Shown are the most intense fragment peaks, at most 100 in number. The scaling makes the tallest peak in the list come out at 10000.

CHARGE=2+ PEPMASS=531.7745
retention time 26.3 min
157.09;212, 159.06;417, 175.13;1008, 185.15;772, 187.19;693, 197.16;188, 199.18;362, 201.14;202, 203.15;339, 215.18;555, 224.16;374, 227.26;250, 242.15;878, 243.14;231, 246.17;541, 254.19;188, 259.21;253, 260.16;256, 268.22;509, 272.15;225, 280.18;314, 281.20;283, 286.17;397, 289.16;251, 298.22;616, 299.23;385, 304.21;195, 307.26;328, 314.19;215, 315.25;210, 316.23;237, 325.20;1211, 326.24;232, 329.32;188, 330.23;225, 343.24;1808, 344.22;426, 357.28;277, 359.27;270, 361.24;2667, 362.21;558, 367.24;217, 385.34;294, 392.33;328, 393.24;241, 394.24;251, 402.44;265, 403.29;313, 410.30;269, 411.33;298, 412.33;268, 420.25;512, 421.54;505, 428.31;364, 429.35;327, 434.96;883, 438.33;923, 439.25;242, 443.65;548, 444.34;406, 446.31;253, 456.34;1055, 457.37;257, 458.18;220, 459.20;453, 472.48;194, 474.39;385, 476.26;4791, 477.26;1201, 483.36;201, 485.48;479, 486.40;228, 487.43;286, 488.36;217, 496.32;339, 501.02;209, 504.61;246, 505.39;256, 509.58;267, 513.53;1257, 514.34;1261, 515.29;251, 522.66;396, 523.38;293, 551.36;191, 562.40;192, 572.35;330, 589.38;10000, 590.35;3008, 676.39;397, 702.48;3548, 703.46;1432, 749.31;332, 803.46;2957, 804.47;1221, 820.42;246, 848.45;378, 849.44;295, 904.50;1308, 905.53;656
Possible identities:
1. GTTTIIN[Deamidated]GER (0.70)
Peak assignments: b2 at 159.06 | y1 at 175.13 | b3-H2O at 242.15 | b3 at 260.16 | y2 at 304.21 | b4-H2O or y3-H2O at 343.24 | y3 or b4 at 361.24 | b5-H2O at 456.34 | b5-H2O isotope at 457.37 | y4-NH3 at 459.20 | b5 at 474.39 | y4 at 476.26 | y4 isotope at 477.26 | y5-NH3 at 572.35 | y5 at 589.38 | y5 isotope at 590.35 | y6 at 702.48 | y6 isotope at 703.46 | y7 at 803.46 | y7 isotope at 804.47 | y8 at 904.50 | y8 isotope at 905.53

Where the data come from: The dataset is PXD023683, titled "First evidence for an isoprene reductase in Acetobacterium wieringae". Sample conditions: organism: enrichment culture (Acetobacterium wieringae and Comamonas sp.); material: cells; medium: H2/bicarbonate minimal medium; treatment: isoprene; time: 10 days. Peptides were generated by digestion with trypsin. Fragmentation by HCD; spectra measured on Orbitrap Fusion Lumos. Low-resolution MS/MS; allow 0.5 m/z on fragment masses.